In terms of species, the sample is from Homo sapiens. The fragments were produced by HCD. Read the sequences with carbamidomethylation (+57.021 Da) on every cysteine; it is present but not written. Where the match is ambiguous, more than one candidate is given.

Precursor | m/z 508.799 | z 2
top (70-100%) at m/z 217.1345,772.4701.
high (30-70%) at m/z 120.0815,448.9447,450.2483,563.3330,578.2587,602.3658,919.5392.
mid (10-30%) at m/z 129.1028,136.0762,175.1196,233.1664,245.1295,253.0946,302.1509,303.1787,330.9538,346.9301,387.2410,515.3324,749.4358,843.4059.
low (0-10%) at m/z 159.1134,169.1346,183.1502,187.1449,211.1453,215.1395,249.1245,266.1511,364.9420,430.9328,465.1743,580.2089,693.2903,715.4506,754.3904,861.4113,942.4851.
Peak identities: 175.12 (y1+ +R); 303.18 (y2+ +Q); 515.33 (y4+ +LV); 602.37 (y5+ +S); 715.45 (y6+ +L); 772.47 (y7+ +G); 919.54 (y8+ +F); 245.13 (b2+ +PF); 302.15 (b3+ +G); 217.13 (a2+); 120.08 (immonium F)
Match: PFGLSLVQR
Assignment confidence: 0.99
Other candidates: none close
Modified residues: none
Theoretical neutral mass: 1015.5815 Da
Bond coverage: 7 of 8
Protein: 1-acylglycerol-3-phosphate O-acyltransferase ABHD5 (ABHD5, Q8WTS1)
Position in protein: 219-227
Measured neutral mass: 1015.583 Da
Order taken from the database: L6-V7